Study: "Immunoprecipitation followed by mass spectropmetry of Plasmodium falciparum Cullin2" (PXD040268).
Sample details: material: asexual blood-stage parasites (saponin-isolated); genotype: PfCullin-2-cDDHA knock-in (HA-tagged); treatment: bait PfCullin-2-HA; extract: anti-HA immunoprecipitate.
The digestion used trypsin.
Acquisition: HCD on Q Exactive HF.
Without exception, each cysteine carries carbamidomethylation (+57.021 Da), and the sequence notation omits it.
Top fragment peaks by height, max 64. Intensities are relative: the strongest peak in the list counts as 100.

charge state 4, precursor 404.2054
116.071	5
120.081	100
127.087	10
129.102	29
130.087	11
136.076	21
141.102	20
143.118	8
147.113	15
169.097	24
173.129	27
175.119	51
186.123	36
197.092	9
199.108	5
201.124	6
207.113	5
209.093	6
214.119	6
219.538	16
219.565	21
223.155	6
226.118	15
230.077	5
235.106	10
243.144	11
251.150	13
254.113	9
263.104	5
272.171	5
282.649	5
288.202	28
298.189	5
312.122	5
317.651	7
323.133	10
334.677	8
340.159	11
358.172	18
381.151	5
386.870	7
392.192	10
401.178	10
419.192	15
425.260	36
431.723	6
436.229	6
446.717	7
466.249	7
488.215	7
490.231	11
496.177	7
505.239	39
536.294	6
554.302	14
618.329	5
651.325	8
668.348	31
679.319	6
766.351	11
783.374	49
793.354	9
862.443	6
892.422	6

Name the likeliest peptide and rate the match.
NKDFLNVDNEHIR [almost certain]

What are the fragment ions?
120.081 → imm. F
175.119 → y1
186.123 → int. NV-CO
214.119 → int. NV
223.155 → int. HI-CO
226.118 → b2-NH3
230.077 → int. DN
235.106 → int. DF-CO
243.144 → b2
251.150 → int. HI
263.104 → int. DF
288.202 → y2
334.677 → y5^2
340.159 → b3-H2O
358.172 → b3
381.151 → int. NEH
392.192 → y6^2
425.260 → y3
488.215 → b4-NH3
490.231 → y8-NH3^2
496.177 → int. DNEH
505.239 → b4
536.294 → y4-H2O
554.302 → y4
618.329 → b5
651.325 → y5-NH3
668.348 → y5
766.351 → y6-NH3
783.374 → y6